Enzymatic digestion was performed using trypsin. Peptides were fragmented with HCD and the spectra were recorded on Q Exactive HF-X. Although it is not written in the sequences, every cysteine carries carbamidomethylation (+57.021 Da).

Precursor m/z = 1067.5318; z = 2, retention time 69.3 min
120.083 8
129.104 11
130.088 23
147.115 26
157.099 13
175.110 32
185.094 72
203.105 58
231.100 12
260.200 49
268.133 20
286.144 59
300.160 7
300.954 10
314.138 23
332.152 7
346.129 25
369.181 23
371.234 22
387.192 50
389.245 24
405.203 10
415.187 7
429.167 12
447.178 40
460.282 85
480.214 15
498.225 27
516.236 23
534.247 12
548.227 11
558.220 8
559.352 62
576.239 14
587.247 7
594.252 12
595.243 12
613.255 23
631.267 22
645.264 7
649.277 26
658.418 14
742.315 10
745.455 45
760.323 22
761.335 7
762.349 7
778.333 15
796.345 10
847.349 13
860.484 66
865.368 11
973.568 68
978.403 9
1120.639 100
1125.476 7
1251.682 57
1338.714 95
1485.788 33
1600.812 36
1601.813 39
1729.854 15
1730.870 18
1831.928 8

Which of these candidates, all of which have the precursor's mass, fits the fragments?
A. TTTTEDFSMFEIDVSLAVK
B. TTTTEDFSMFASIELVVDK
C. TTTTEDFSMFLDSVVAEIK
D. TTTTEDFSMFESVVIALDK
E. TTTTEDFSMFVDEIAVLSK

C, namely TTTTEDFSMFLDSVVAEIK. Matched b and y fragment ions: 13 for A, 14 for B, 20 for C, 15 for D and 13 for E.

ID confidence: very high
Peak assignments:
y1 +K	147.12
y2 +I	260.20
y3 +E	389.25
y4 +A	460.28
y5 +V	559.35
y6 +V	658.42
y7 +S	745.46
y8 +D	860.48
y9 +L	973.57
y10 +F	1120.64
y11 +M	1251.68
y12 +S	1338.71
y13 +F	1485.79
y14 +D	1600.81
y15 +E	1729.85
b2 +TT	203.11
b4 +TT	405.20
b5 +E	534.25
b6 +D	649.28
b7 +F	796.35
y1-H2O	129.10
y1-NH3	130.09
y3-H2O	371.23
b2-H2O	185.09
b3-H2O	286.14
b4-H2O	387.19
b5-H2O	516.24
b6-H2O	631.27
b7-H2O	778.33
b8-H2O	865.37
a2	175.11
int TE	231.10
int VAE	300.16
int TTE-H2O	314.14
int TTE	332.15
int TED	346.13
int TTED	447.18
imm F	120.08
y14 isotope	1601.81
y15 isotope	1730.87